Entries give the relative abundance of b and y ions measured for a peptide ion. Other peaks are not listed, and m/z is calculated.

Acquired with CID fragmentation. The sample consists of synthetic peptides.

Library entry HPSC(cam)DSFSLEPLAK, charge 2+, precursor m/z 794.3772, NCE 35
#1 {235.119, 216} = b2
#2 {322.151, 10} = b3
#3 {331.234, 4} = y3
#4 {379.226, 2} = y7++
#5 {428.287, 270} = y4
#6 {452.761, 3} = y8++
#7 {459.674, 1} = b8++
#8 {482.182, 9} = b4
#9 {516.216, 8} = b9++
#10 {553.790, 7} = y10++
#11 {557.329, 36} = y5
#12 {597.209, 32} = b5
#13 {629.264, 37} = b11++
#14 {670.413, 9} = y6
#15 {677.321, 21} = y12++
#16 {684.241, 4} = b6
#17 {685.806, 10} = b12++
#18 {721.324, 28} = b13++
#19 {725.848, 999} = y13++
#20 {757.445, 55} = y7
#21 {831.309, 12} = b7
#22 {904.514, 38} = y8
#23 {918.341, 24} = b8
#24 {991.546, 103} = y9
#25 {1031.425, 30} = b9
#26 {1106.573, 27} = y10
#27 {1160.468, 202} = b10
#28 {1266.604, 112} = y11
#29 {1353.635, 916} = y12
#30 {1370.604, 32} = b12
#31 {1441.642, 51} = b13
#32 {1450.688, 51} = y13

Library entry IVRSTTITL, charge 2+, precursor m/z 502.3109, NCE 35
#1 {213.160, 26} = b2
#2 {233.150, 492} = y2
#3 {279.174, 1} = b5++
#4 {346.234, 32} = y3
#5 {369.261, 67} = b3
#6 {386.240, 48} = b7++
#7 {396.235, 5} = y7++
#8 {436.764, 609} = b8++
#9 {445.769, 73} = y8++
#10 {447.281, 23} = y4
#11 {456.293, 25} = b4
#12 {548.329, 5} = y5
#13 {557.341, 45} = b5
#14 {635.361, 23} = y6
#15 {658.388, 108} = b6
#16 {771.472, 999} = b7
#17 {791.462, 97} = y7
#18 {872.520, 222} = b8
#19 {890.531, 16} = y8

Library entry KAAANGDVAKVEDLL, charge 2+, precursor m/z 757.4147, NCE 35
#1 {245.186, 39} = y2
#2 {271.176, 16} = b3
#3 {342.214, 52} = b4
#4 {360.213, 10} = y3
#5 {364.190, 2} = b8++
#6 {394.232, 19} = y7++
#7 {456.257, 28} = b5
#8 {463.756, 33} = b10++
#9 {489.255, 25} = y4
#10 {501.279, 8} = y9++
#11 {513.278, 107} = b6
#12 {513.291, 107} = b11++
#13 {577.812, 463} = b12++
#14 {588.324, 34} = y5
#15 {622.330, 10} = y12++
#16 {628.305, 256} = b7
#17 {635.325, 811} = b13++
#18 {691.867, 999} = b14++
#19 {693.367, 38} = y14++
#20 {716.419, 138} = y6
#21 {727.373, 257} = b8
#22 {787.456, 111} = y7
#23 {798.410, 404} = b9
#24 {886.524, 160} = y8
#25 {926.505, 278} = b10
#26 {1001.551, 31} = y9
#27 {1025.574, 179} = b11
#28 {1058.573, 70} = y10
#29 {1154.616, 94} = b12
#30 {1172.616, 79} = y11
#31 {1243.653, 46} = y12
#32 {1269.643, 34} = b13
#33 {1314.690, 66} = y13
#34 {1382.727, 2} = b14
#35 {1385.727, 83} = y14

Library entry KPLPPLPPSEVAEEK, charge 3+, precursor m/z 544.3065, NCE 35
#1 {170.123, 1} = b3++
#2 {203.103, 1} = y3++
#3 {218.650, 4} = b4++
#4 {226.155, 26} = b2
#5 {267.176, 90} = b5++
#6 {276.155, 35} = y2
#7 {288.155, 10} = y5++
#8 {323.718, 55} = b6++
#9 {339.239, 39} = b3
#10 {352.677, 3} = y6++
#11 {372.244, 150} = b7++
#12 {405.198, 12} = y3
#13 {436.292, 73} = b4
#14 {444.719, 30} = y8++
#15 {464.287, 29} = b9++
#16 {476.235, 29} = y4
#17 {493.245, 22} = y9++
#18 {528.808, 45} = b10++
#19 {549.787, 4} = y10++
#20 {575.304, 20} = y5
#21 {578.342, 44} = b11++
#22 {598.314, 7} = y11++
#23 {613.861, 29} = b12++
#24 {646.429, 999} = b6
#25 {646.840, 999} = y12++
#26 {678.382, 82} = b13++
#27 {703.382, 45} = y13++
#28 {704.346, 22} = y6
#29 {742.903, 27} = b14++
#30 {743.481, 28} = b7
#31 {751.909, 24} = y14++
#32 {791.378, 24} = y7
#33 {840.534, 4} = b8
#34 {888.431, 206} = y8
#35 {927.566, 2} = b9
#36 {985.484, 77} = y9
#37 {1098.568, 2} = y10
#38 {1155.677, 1} = b11
#39 {1195.620, 1} = y11
#40 {1226.714, 1} = b12
#41 {1355.757, 1} = b13

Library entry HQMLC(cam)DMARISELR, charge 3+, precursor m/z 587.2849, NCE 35
#1 {175.119, 26} = y1
#2 {199.086, 5} = b3++
#3 {255.628, 3} = b4++
#4 {266.125, 129} = b2
#5 {288.203, 384} = y2
#6 {309.184, 2} = y5++
#7 {335.644, 4} = b5++
#8 {387.235, 21} = y6++
#9 {393.157, 10} = b6++
#10 {397.165, 26} = b3
#11 {417.246, 10} = y3
#12 {422.754, 8} = y7++
#13 {488.274, 362} = y8++
#14 {504.278, 30} = y4
#15 {510.249, 24} = b4
#16 {545.787, 47} = y9++
#17 {617.362, 53} = y5
#18 {625.803, 36} = y10++
#19 {628.788, 25} = b10++
#20 {670.280, 23} = b5
#21 {672.305, 24} = b11++
#22 {682.345, 148} = y11++
#23 {736.826, 547} = b12++
#24 {747.865, 999} = y12++
#25 {773.463, 7} = y6
#26 {785.307, 149} = b6
#27 {793.368, 35} = b13++
#28 {811.894, 770} = y13++
#29 {844.500, 8} = y7
#30 {916.347, 15} = b7
#31 {975.540, 7} = y8
#32 {987.385, 4} = b8
#33 {1090.567, 1} = y9

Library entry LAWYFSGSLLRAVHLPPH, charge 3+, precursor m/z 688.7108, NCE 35
#1 {232.137, 1} = y4++
#2 {253.130, 38} = y2
#3 {300.666, 30} = y5++
#4 {350.182, 266} = y3
#5 {350.200, 266} = y6++
#6 {371.208, 148} = b3
#7 {463.266, 56} = y4
#8 {463.770, 29} = y8++
#9 {520.312, 37} = y9++
#10 {534.271, 96} = b4
#11 {600.325, 157} = y5
#12 {620.370, 47} = y11++
#13 {647.851, 40} = b11++
#14 {648.880, 178} = y12++
#15 {681.340, 49} = b5
#16 {683.369, 8} = b12++
#17 {692.396, 25} = y13++
#18 {699.394, 13} = y6
#19 {732.904, 44} = b13++
#20 {765.931, 999} = y14++
#21 {768.372, 41} = b6
#22 {770.431, 23} = y7
#23 {801.433, 58} = b14++
#24 {825.393, 20} = b7
#25 {847.462, 943} = y15++
#26 {857.975, 186} = b15++
#27 {912.425, 25} = b8
#28 {926.532, 16} = y8
#29 {955.028, 94} = b17++
#30 {1025.509, 8} = b9
#31 {1039.616, 14} = y9
#32 {1138.593, 9} = b10
#33 {1152.700, 5} = y10
#34 {1239.732, 1} = y11
#35 {1294.694, 1} = b11
#36 {1365.731, 3} = b12
#37 {1464.800, 20} = b13
#38 {1530.854, 20} = y14
#39 {1601.859, 6} = b14

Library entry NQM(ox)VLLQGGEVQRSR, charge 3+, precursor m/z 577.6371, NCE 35
#1 {175.119, 6} = y1
#2 {243.109, 77} = b2
#3 {262.151, 3} = y2
#4 {273.659, 4} = y4++
#5 {323.193, 7} = y5++
#6 {390.144, 43} = b3
#7 {416.225, 15} = y7++
#8 {418.252, 4} = y3
#9 {444.736, 99} = y8++
#10 {489.213, 55} = b4
#11 {508.765, 107} = y9++
#12 {546.311, 57} = y4
#13 {602.297, 23} = b5
#14 {621.849, 258} = y11++
#15 {645.379, 12} = y5
#16 {671.383, 578} = y12++
#17 {715.381, 25} = b6
#18 {735.380, 10} = b13++
#19 {744.901, 999} = y13++
#20 {774.422, 6} = y6
#21 {808.930, 18} = y14++
#22 {831.443, 4} = y7
#23 {843.439, 8} = b7
#24 {888.465, 4} = y8
#25 {900.461, 1} = b8
#26 {957.482, 2} = b9
#27 {1016.523, 1} = y9
#28 {1086.525, 1} = b10
#29 {1185.593, 1} = b11

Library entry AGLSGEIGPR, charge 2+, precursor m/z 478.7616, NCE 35
#1 {175.119, 19} = y1
#2 {242.150, 157} = b3
#3 {272.172, 177} = y2
#4 {286.164, 4} = y5++
#5 {314.674, 2} = y6++
#6 {329.182, 818} = b4
#7 {329.193, 818} = y3
#8 {358.190, 41} = y7++
#9 {386.203, 46} = b5
#10 {414.732, 478} = y8++
#11 {442.277, 274} = y4
#12 {443.243, 147} = y9++
#13 {515.246, 117} = b6
#14 {571.320, 121} = y5
#15 {628.330, 999} = b7
#16 {628.341, 999} = y6
#17 {685.352, 123} = b8
#18 {715.373, 921} = y7
#19 {782.404, 6} = b9
#20 {828.457, 33} = y8
#21 {885.479, 14} = y9

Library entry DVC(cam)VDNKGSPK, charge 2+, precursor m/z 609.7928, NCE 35
#1 {215.103, 54} = b2
#2 {244.166, 125} = y2
#3 {315.682, 5} = y6++
#4 {331.198, 45} = y3
#5 {373.196, 4} = y7++
#6 {375.133, 256} = b3
#7 {388.219, 50} = y4
#8 {416.187, 2} = b7++
#9 {474.202, 37} = b4
#10 {488.214, 12} = b9++
#11 {502.745, 999} = y9++
#12 {516.314, 33} = y5
#13 {536.740, 12} = b10++
#14 {552.279, 454} = y10++
#15 {589.229, 30} = b5
#16 {630.357, 169} = y6
#17 {703.272, 11} = b6
#18 {745.384, 417} = y7
#19 {831.367, 12} = b7
#20 {844.452, 319} = y8
#21 {888.388, 34} = b8
#22 {975.420, 190} = b9
#23 {1004.483, 235} = y9
#24 {1072.473, 9} = b10
#25 {1103.551, 1} = y10

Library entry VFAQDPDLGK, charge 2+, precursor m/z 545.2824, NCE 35
#1 {204.134, 29} = y2
#2 {247.144, 284} = b2
#3 {265.153, 1} = y5++
#4 {317.218, 48} = y3
#5 {318.181, 89} = b3
#6 {386.695, 15} = y7++
#7 {422.214, 108} = y8++
#8 {432.245, 12} = y4
#9 {446.240, 65} = b4
#10 {495.748, 195} = y9++
#11 {529.298, 236} = y5
#12 {561.267, 113} = b5
#13 {644.325, 270} = y6
#14 {658.320, 4} = b6
#15 {772.384, 232} = y7
#16 {773.346, 112} = b7
#17 {843.421, 999} = y8
#18 {886.430, 63} = b8
#19 {943.452, 13} = b9
#20 {990.489, 48} = y9

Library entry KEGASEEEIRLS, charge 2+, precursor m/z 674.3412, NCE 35
#1 {219.134, 14} = y2
#2 {258.145, 84} = b2
#3 {301.643, 3} = b6++
#4 {315.166, 12} = b3
#5 {366.164, 10} = b7++
#6 {375.235, 192} = y3
#7 {386.203, 44} = b4
#8 {438.227, 28} = y7++
#9 {473.235, 46} = b5
#10 {487.227, 7} = b9++
#11 {488.319, 740} = y4
#12 {517.262, 1} = y9++
#13 {565.278, 423} = b10++
#14 {602.278, 111} = b6
#15 {610.294, 35} = y11++
#16 {617.362, 257} = y5
#17 {621.820, 362} = b11++
#18 {731.321, 113} = b7
#19 {746.404, 359} = y6
#20 {860.363, 442} = b8
#21 {875.447, 218} = y7
#22 {962.479, 603} = y8
#23 {973.447, 132} = b9
#24 {1033.516, 131} = y9
#25 {1090.537, 999} = y10
#26 {1129.548, 12} = b10
#27 {1219.580, 798} = y11
#28 {1242.632, 2} = b11

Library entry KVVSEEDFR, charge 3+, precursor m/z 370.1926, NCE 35
#1 {164.123, 3} = b3++
#2 {175.119, 126} = y1
#3 {207.639, 21} = b4++
#4 {219.111, 138} = y3++
#5 {228.171, 75} = b2
#6 {272.160, 310} = b5++
#7 {283.632, 540} = y4++
#8 {322.187, 379} = y2
#9 {327.239, 848} = b3
#10 {336.682, 817} = b6++
#11 {348.153, 298} = y5++
#12 {391.669, 239} = y6++
#13 {394.195, 223} = b7++
#14 {414.271, 170} = b4
#15 {437.214, 999} = y3
#16 {441.204, 70} = y7++
#17 {467.729, 67} = b8++
#18 {490.738, 48} = y8++
#19 {543.314, 460} = b5
#20 {566.257, 533} = y4
#21 {672.356, 67} = b6
#22 {695.299, 7} = y5
#23 {782.332, 2} = y6
#24 {787.383, 11} = b7

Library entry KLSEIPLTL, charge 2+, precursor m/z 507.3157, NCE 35
#1 {233.150, 158} = y2
#2 {242.186, 10} = b2
#3 {286.176, 1} = b5++
#4 {329.218, 10} = b3
#5 {334.703, 2} = b6++
#6 {346.234, 7} = y3
#7 {391.245, 6} = b7++
#8 {441.768, 362} = b8++
#9 {443.286, 999} = y4
#10 {458.261, 53} = b4
#11 {556.370, 56} = y5
#12 {571.345, 956} = b5
#13 {668.398, 11} = b6
#14 {685.413, 5} = y6
#15 {772.445, 20} = y7
#16 {781.482, 286} = b7
#17 {882.529, 284} = b8
#18 {885.529, 3} = y8